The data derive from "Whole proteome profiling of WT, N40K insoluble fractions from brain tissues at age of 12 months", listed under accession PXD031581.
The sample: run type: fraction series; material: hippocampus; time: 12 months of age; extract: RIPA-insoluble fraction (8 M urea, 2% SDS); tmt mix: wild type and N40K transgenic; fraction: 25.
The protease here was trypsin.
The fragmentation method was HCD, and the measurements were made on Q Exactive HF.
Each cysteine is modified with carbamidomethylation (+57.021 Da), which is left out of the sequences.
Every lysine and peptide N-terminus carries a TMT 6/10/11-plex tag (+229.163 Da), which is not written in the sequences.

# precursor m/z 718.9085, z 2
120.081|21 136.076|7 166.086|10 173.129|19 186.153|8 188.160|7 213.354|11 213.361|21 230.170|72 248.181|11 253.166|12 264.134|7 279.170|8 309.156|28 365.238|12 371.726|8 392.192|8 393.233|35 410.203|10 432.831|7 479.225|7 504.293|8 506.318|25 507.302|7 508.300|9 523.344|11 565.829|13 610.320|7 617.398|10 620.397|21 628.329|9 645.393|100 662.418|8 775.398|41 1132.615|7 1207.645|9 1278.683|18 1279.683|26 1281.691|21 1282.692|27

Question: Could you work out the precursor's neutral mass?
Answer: By the relation M = (m/z − 1.00728) × 2, M is 1435.802 Da.

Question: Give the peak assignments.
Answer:
m/z 166.086: y1
m/z 279.170: y2
m/z 775.398: y7
m/z 393.233: b1
m/z 506.318: b2
m/z 662.418: b3
m/z 645.393: b3-NH3
m/z 365.238: a1
m/z 309.156: internal PPN
m/z 410.203: internal PPNT
m/z 610.320: internal PPNTSL
m/z 120.081: Imm-F
m/z 136.076: Imm-Y
m/z 230.170: intact tag

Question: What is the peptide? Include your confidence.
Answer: YLRPPNTSLF, 0.99